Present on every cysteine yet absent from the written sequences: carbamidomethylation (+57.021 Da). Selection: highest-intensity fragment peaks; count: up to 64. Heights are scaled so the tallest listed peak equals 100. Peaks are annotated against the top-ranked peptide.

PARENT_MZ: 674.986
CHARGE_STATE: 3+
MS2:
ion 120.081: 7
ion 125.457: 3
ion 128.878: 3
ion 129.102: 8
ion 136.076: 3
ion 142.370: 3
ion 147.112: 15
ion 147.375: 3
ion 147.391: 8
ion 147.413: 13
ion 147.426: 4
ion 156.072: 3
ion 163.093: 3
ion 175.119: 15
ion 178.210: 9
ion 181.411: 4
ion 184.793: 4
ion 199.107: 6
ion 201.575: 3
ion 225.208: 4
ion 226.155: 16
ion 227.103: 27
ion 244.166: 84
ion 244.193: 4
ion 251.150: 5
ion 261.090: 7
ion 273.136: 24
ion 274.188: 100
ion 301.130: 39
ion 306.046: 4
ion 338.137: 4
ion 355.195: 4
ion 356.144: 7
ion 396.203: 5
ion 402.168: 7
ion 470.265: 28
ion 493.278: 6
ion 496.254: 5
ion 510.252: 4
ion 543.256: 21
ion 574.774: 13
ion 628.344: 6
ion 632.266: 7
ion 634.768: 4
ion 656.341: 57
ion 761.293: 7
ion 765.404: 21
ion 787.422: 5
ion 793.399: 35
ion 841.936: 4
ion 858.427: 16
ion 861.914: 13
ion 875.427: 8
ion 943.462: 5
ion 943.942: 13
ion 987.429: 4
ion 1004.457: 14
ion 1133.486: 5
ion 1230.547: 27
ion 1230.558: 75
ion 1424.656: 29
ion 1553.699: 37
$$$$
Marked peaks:
244.166	y2
656.341	b5
301.130	b2
1553.699	b12
793.399	b6
1424.656	b11
470.265	y4
1230.547	y10
227.103	internal PE
273.136	a2
765.404	a6
543.256	b4
226.155	y2-H2O
147.112	y1
1004.457	y8
861.914	y14^2
574.774	b9^2
129.102	y1-H2O
875.427	y7
120.081	F immonium
356.144	internal PEE
628.344	a5
199.107	internal PE-CO
493.278	internal IELH
1133.486	y9
251.150	internal LH
943.462	y15^2
396.203	b3-H2O
355.195	y3-H2O
338.137	internal PEE-H2O
987.429	y8-NH3
510.252	b8^2
136.076	Y immonium
Top hit: HYIELHPEEFEEPEPK
Estimated confidence: 0.99
PTMs: none | Formula: C93H131N21O30 | Protein match: NADH dehydrogenase [ubiquinone] 1 subunit C2 (LOC113497614, A0A7E5VXK5) | Neutral mass: 2021.936 Da | Residues whose order the peaks leave open: I3-E4, F10-E11, P13-E14

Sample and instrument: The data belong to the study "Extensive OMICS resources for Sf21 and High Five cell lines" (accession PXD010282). Species in the dataset: Spodoptera frugiperda and Trichoplusia ni. Proteins were proteolysed with trypsin. These are deconvoluted peaks, so an ion of higher charge, the precursor included, can appear at its 1+ m/z.